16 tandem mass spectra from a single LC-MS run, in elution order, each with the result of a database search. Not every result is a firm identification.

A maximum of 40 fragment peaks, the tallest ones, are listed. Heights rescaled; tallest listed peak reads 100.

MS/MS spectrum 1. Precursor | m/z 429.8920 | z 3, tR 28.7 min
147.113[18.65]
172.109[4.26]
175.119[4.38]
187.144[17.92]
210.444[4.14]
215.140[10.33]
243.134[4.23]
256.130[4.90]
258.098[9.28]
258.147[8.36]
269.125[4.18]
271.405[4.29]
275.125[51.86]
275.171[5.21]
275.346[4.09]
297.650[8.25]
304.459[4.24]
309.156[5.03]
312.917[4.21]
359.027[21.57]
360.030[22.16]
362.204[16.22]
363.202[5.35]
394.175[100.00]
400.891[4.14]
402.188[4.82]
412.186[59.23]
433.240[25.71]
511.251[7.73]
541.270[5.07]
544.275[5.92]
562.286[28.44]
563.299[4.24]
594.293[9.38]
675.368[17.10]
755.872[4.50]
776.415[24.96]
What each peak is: y1 (147.113), y3++ (187.144), b4 (511.251)
Candidates, best first:
- VYTFEM(ox)QIIK - toss-up

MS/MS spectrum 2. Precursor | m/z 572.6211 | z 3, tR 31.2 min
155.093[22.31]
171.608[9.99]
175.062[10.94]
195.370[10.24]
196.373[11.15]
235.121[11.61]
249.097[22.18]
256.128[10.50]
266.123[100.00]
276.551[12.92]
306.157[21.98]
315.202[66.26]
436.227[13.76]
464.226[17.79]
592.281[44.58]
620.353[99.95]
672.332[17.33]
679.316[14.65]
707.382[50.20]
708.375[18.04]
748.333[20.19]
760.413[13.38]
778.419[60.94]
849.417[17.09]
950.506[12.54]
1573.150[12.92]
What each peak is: y3 (315.202), y6 (620.353), y7 (707.382), y8 (778.419), y10 (950.506), b2 (266.123), b6 (592.281), b7 (679.316), y8-H2O (760.413), b2-NH3 (249.097), b8-H2O (748.333), internal-HP (235.121), internal-PAS (256.128), internal-PAH (306.157)
Candidates, best first:
- HQPASASSTAASPAHPAK - very likely
Elemental formula: C72H114N24O25; Precursor error: +1.6 ppm; Protein: E1A-binding protein p400 (EP400, Q96L91); Residues: 1536-1553

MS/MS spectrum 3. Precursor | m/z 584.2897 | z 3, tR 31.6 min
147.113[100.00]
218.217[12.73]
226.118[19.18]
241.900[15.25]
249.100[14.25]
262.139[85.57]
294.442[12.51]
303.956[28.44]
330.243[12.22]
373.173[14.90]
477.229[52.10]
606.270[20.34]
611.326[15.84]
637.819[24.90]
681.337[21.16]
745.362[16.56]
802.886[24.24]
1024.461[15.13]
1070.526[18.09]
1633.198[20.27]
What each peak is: y1 (147.113), y2 (262.139), y4 (477.229), y5 (606.270), y9 (1024.461), b11++ (637.819), b12++ (681.337), b13++ (745.362), b14++ (802.886), y3-NH3 (373.173), b5-NH3 (611.326)
Candidates, best first:
- RRSEVVESTTESQDK - very likely
Elemental formula: C69H119N23O30; Precursor error: -1.2 ppm; Protein: Telomere-associated protein RIF1 (RIF1, Q5UIP0); Residues: 1420-1434

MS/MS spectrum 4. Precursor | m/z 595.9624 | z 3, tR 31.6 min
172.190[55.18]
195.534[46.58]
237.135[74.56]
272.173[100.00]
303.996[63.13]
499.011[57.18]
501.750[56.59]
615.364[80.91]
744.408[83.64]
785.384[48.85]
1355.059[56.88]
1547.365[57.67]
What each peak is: y2 (272.173), y5 (615.364), y6 (744.408), b7 (785.384)
Candidates, best first:
- KQGINEDQEESQKPR - very likely
Elemental formula: C72H120N24O29; Precursor error: +0.0 ppm; Protein: tRNA methyltransferase 10 homolog A (TRMT10A, Q8TBZ6); Residues: 18-32

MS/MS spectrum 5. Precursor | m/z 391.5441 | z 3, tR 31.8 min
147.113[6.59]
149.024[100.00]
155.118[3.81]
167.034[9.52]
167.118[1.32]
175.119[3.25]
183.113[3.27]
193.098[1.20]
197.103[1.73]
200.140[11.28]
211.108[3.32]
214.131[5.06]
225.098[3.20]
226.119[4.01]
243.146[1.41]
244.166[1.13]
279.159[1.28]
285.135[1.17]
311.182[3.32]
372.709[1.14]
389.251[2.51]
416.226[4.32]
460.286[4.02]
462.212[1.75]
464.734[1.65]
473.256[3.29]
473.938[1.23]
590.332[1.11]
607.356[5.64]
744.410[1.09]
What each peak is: y1 (147.113), y3 (389.251), y4 (460.286), y5 (607.356), y6 (744.410), y6++ (372.709), y7++ (416.226), y5-NH3 (590.332), y8-NH3++ (464.734), b2-NH3 (211.108), a2 (200.140)
Candidates, best first:
- NINSHFANKK - near certain
Elemental formula: C51H81N17O15; Precursor error: +0.6 ppm; Protein: Centromere/kinetochore protein zw10 homolog (ZW10, O43264); Residues: 394-403

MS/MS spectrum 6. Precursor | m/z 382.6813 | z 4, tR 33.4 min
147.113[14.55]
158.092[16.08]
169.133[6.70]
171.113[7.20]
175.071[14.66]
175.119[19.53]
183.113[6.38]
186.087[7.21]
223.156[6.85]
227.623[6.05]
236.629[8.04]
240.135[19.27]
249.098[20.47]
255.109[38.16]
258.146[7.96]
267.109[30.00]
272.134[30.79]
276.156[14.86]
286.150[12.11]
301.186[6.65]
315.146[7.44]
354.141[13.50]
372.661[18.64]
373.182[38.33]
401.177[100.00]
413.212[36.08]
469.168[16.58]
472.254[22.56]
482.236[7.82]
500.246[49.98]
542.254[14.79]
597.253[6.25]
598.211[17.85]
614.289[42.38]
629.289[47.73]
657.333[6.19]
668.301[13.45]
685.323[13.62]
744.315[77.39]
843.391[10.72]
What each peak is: y1 (147.113), y2 (276.156), y3 (413.212), y4 (542.254), y5 (629.289), y5++ (315.146), y6 (744.315), y6++ (372.661), y7 (843.391), b2 (272.134), b3 (401.177), b4 (500.246), b5 (614.289), b6 (685.323), y2-H2O (258.146), b2-NH3 (255.109), b4-H2O (482.236), b5-NH3 (597.253), b6-NH3 (668.301), a3 (373.182), a4 (472.254), a6 (657.333), internal-NA-CO (158.092), internal-AV (171.113), internal-NA (186.087), internal-EH-H2O (249.098), internal-EH (267.109), internal-RE (286.150), internal-SEH (354.141), internal-DSEH (469.168)
Candidates, best first:
- DREVNAVDSEHEK - near certain
Elemental formula: C61H98N20O26; Precursor error: -0.0 ppm; Protein: Insulin-degrading enzyme (IDE, P14735); Residues: 180-192

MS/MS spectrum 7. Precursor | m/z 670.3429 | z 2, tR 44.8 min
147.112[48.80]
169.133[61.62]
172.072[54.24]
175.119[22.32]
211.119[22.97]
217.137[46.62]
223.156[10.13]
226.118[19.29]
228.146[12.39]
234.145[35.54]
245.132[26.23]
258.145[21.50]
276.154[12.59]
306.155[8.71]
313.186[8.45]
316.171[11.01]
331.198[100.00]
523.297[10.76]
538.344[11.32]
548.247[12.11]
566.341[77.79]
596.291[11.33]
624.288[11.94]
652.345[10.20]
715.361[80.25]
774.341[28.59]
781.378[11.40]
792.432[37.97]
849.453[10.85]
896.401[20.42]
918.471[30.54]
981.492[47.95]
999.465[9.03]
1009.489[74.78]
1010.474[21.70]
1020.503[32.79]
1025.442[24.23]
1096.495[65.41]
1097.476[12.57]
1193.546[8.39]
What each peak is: y1 (147.112), y2 (234.145), y3 (331.198), y5 (548.247), y7 (774.341), y9 (999.465), b2 (228.146), b5 (566.341), b7 (792.432), b8 (849.453), b9 (1009.489), y3-H2O (313.186), b2-NH3 (211.119), a5 (538.344), a9 (981.492), internal-PQ (226.118)
Candidates, best first:
- ARLPQPEGC(cam)PSK - near certain
Elemental formula: C56H94N18O18S; Precursor error: -0.1 ppm; Protein: Inactive tyrosine-protein kinase 7 (PTK7, Q13308); Residues: 1024-1035

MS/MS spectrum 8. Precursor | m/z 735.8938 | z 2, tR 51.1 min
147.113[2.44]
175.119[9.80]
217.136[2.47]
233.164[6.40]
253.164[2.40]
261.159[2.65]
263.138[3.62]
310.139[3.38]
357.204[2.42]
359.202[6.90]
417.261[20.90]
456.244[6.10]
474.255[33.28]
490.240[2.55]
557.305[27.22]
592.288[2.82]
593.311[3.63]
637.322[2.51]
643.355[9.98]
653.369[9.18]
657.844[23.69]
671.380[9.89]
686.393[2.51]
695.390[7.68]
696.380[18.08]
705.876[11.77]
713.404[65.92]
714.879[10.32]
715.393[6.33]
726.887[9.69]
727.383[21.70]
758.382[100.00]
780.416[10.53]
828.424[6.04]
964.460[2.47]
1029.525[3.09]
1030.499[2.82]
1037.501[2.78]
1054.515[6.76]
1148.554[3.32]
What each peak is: y1 (175.119), y3 (359.202), y6 (713.404), y6++ (357.204), y7 (828.424), y9 (1054.515), b2 (261.159), b3 (417.261), b5 (643.355), b6 (758.382), y6-H2O (695.390), y6-NH3 (696.380), y9-NH3 (1037.501), a2 (233.164), p-H2O++ (726.887), p-NH3++ (727.383)
Candidates, best first:
- FLRPEDPTRPSR - near certain
Elemental formula: C64H103N21O19; Precursor error: -0.6 ppm; Protein: Phosphoribosylformylglycinamidine synthase (PFAS, O15067); Residues: 283-294

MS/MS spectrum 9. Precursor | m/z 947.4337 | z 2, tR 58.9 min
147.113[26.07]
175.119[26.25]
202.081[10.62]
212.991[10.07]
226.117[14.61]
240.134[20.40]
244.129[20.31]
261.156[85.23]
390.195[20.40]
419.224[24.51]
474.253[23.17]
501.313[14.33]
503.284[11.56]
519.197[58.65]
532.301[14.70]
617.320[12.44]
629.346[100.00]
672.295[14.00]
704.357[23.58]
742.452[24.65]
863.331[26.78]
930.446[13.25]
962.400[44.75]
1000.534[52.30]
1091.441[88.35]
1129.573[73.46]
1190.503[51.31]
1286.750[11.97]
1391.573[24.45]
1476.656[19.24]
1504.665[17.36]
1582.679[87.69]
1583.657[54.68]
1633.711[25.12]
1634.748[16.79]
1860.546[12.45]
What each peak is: y1 (147.113), y2 (261.156), y3 (390.195), y4 (503.284), y5 (617.320), y6 (704.357), b4 (519.197), b7 (863.331), b8 (962.400), b9 (1091.441), b10 (1190.503), b12 (1391.573), b13 (1504.665), b14 (1633.711), y2-NH3 (244.129), internal-SN (202.081)
Candidates, best first:
- RC(cam)SDNTEVEVSNLENK - near certain
Elemental formula: C74H124N24O32S; Precursor error: -0.3 ppm; Protein: Anillin (ANLN, Q9NQW6); Residues: 70-85

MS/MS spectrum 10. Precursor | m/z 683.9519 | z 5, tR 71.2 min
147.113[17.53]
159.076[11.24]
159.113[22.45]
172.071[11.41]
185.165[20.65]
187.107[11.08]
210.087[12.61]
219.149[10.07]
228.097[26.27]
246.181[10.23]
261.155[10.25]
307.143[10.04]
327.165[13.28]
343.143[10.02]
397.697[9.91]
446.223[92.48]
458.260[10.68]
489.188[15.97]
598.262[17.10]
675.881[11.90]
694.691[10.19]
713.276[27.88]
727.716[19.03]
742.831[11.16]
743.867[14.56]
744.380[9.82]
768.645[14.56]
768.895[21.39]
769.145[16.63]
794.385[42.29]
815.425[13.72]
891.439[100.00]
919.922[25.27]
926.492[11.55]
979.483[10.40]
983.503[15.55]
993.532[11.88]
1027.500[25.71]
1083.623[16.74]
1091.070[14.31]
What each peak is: y1 (147.113), y2 (307.143), y5 (598.262), y7 (794.385), y7++ (397.697), y8 (891.439), y8++ (446.223), b2 (159.076), b3-H2O (228.097), b4-H2O (327.165), internal-SV-CO (159.113), internal-SV (187.107)
Candidates, best first:
- ASSVVVSGTPIRRPMGQMKPDDSKPPVYGAC(cam)K - toss-up

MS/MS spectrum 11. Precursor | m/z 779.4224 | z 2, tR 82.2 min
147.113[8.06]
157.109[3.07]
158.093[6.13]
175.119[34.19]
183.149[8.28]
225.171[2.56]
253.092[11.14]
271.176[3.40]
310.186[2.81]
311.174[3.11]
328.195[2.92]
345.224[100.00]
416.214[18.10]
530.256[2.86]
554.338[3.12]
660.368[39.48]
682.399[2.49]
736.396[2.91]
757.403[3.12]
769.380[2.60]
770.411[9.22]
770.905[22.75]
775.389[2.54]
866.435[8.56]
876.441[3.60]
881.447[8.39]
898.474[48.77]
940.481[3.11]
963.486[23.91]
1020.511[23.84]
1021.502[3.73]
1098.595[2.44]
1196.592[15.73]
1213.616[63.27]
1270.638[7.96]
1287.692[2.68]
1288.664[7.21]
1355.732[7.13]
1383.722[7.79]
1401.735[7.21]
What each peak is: y1 (175.119), y3 (345.224), y6 (660.368), y7 (775.389), y8 (876.441), y13 (1401.735), b5 (554.338), b6 (682.399), b8 (898.474), b10 (1098.595), b11 (1213.616), b12 (1270.638), b13 (1383.722), y1-H2O (157.109), y1-NH3 (158.093), y2-NH3 (271.176), y3-NH3 (328.195), y5-NH3 (530.256), b3-NH3 (310.186), b8-NH3 (881.447), b11-NH3 (1196.592), a13 (1355.732), p-H2O++ (770.411), p-NH3++ (770.905)
Candidates, best first:
- RIGNLQTDLSDGLR - near certain
Elemental formula: C64H112N22O23; Precursor error: +2.0 ppm; Protein: Filamin-B (FLNB, O75369); Residues: 36-49

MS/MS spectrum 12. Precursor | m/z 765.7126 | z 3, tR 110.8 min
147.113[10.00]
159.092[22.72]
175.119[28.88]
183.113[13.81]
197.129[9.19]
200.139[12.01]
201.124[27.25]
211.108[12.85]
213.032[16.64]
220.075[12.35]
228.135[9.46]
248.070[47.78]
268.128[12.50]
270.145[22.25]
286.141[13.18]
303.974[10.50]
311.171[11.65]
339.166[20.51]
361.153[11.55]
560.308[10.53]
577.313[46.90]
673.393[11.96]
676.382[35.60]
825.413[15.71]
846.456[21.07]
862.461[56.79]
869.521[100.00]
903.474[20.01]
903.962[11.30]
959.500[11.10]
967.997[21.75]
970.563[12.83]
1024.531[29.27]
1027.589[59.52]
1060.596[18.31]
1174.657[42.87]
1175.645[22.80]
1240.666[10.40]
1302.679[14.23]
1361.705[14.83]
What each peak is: y1 (175.119), y5 (577.313), y6 (676.382), y7 (862.461), y12 (1361.705), y15++ (846.456), y16++ (903.474), y17++ (967.997), y18++ (1024.531), b2 (248.070), b3 (361.153), a2 (220.075), internal-PTS-H2O (268.128), internal-PTS (286.141), Imm-W (159.092)
Candidates, best first:
- SC(cam)LENSSRPTSTIWVSMLAR - very likely
Elemental formula: C96H159N29O32S2; Precursor error: +0.5 ppm; Protein: DNA-directed RNA polymerase II subunit RPB2 (POLR2B, P30876); Residues: 223-242

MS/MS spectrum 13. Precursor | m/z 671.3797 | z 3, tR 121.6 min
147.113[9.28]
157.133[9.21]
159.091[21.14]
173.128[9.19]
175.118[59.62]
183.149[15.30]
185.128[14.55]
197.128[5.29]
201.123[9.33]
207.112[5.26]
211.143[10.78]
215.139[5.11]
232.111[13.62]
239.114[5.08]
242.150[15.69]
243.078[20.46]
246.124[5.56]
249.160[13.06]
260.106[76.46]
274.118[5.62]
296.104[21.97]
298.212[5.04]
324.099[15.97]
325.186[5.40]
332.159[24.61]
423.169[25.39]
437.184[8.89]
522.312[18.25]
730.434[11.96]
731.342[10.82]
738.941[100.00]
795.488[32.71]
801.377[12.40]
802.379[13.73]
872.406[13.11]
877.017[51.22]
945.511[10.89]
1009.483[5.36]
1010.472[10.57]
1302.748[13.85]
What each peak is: y1 (175.118), y4 (522.312), y12++ (738.941), y13++ (795.488), y14++ (877.017), b2 (260.106), b3 (423.169), y12-NH3++ (730.434), a2 (232.111), internal-LP-CO (183.149), internal-LP (211.143), internal-C(cam)Y-CO (296.104), internal-C(cam)Y (324.099), internal-PLN (325.186), internal-C(cam)YL (437.184)
Candidates, best first:
- VC(cam)YLPLNTFLLRPLHR - very likely
Elemental formula: C94H150N26O21S; Precursor error: -0.8 ppm; Protein: FERM, ARHGEF and pleckstrin domain-containing protein 1 (FARP1, Q9Y4F1); Residues: 673-688

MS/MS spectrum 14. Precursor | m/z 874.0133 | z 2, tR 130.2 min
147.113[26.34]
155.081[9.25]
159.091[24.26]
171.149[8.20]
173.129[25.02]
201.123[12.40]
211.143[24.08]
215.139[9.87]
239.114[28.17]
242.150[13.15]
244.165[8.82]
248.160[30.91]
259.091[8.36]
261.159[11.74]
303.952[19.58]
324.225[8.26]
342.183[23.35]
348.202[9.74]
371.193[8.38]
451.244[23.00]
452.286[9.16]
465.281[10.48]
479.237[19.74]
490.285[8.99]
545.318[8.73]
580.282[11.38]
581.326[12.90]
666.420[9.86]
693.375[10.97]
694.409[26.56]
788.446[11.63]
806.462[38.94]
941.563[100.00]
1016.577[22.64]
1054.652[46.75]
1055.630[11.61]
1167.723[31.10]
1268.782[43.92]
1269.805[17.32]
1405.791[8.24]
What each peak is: y1 (147.113), y2 (248.160), y4 (490.285), y8 (941.563), y9 (1054.652), y10 (1167.723), y11 (1268.782), b3 (342.183), b4 (479.237), b5 (580.282), b6 (693.375), b7 (806.462), b9 (1016.577), y12-H2O++ (694.409), b7-H2O (788.446), a4 (451.244), internal-PL (211.143), internal-TI (215.139), internal-HT (239.114), internal-LQ (242.150), internal-IIP (324.225), internal-PLH (348.202), internal-LQE (371.193), internal-PLLQ (452.286), internal-LHTI (465.281), internal-PLLQE (581.326)
Candidates, best first:
- MPLHTIIPLLQELTK - near certain
Elemental formula: C81H139N19O21S; Precursor error: +0.4 ppm; Protein: WD repeat-containing protein 43 (WDR43, Q15061); Residues: 497-511

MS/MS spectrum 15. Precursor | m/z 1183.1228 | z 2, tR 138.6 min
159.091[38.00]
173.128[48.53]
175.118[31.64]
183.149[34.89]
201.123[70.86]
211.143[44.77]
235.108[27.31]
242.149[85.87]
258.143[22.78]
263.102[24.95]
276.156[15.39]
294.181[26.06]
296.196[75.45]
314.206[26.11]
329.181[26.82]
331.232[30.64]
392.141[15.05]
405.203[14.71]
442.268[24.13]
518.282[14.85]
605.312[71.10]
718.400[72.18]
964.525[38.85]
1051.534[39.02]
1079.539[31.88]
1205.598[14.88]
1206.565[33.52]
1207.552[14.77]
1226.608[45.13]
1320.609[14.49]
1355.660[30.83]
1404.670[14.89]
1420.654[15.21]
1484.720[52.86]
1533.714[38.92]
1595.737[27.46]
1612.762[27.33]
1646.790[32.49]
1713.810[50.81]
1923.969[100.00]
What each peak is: y2 (276.156), y3 (405.203), y4 (518.282), y5 (605.312), y6 (718.400), y8 (964.525), y10 (1226.608), y11 (1355.660), y12 (1484.720), y13 (1612.762), y14 (1713.810), y16 (1923.969), b2 (201.123), b3 (314.206), b4 (442.268), y2-H2O (258.143), y13-NH3 (1595.737), b3-H2O (296.196), a2 (173.128), internal-PL-CO (183.149), internal-PL (211.143), internal-FD-CO (235.108), internal-IQ (242.149), internal-FD (263.102), internal-SIQ (329.181), internal-EFD (392.141)
Candidates, best first:
- LSIQPLTQEEFDFVLSLEEK - very likely
Elemental formula: C108H169N23O36; Precursor error: +8.9 ppm; Protein: Thymocyte nuclear protein 1 (THYN1, Q9P016); Residues: 203-222

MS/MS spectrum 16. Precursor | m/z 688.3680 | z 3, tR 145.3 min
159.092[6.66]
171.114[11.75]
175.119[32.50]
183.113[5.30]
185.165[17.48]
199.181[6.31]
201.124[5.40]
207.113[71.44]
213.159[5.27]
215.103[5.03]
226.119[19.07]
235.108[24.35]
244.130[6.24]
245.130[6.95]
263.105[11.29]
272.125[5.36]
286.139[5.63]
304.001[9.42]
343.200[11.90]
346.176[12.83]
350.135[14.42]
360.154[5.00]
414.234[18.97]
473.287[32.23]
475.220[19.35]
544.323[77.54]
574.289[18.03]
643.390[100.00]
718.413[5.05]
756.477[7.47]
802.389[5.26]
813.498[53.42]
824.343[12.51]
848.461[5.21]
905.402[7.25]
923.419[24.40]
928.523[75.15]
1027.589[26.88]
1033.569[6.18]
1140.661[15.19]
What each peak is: y1 (175.119), y4 (473.287), y5 (544.323), y6 (643.390), y7 (756.477), y8 (813.498), y9 (928.523), y10 (1027.589), y11 (1140.661), b2 (235.108), b3 (350.135), b7 (824.343), b8 (923.419), b8-H2O (905.402), a2 (207.113), internal-GI (171.114), internal-VI-CO (185.165), internal-VI (213.159), internal-VD (215.103), internal-PF (245.130), internal-FD (263.105), internal-VDG (272.125), internal-DGI (286.139), internal-PFT (346.176), internal-FDP (360.154), internal-PFTE (475.220), internal-PFTEV (574.289)
Candidates, best first:
- SFDPFTEVIVDGIVANALR - near certain
Elemental formula: C94H147N23O29; Precursor error: +4.2 ppm; Protein: 1-phosphatidylinositol 4,5-bisphosphate phosphodiesterase beta-3 (PLCB3, Q01970); Residues: 711-729

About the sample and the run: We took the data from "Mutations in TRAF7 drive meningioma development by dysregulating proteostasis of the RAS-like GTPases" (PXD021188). The sample is from Homo sapiens. The study asks how loss of the E3 ubiquitin ligase TRAF7, mutated in meningioma, rewires the proteome of primary meningeal cells. These shotgun proteome runs likely compare TRAF7 knockdown (shTRAF7) with GFP control knockdown (shGFP), in triplicate. Sample details: material: primary meningeal cells; extract: tryptic digest, total proteome. Proteins were digested with trypsin. Instrument of acquisition: Q Exactive HF.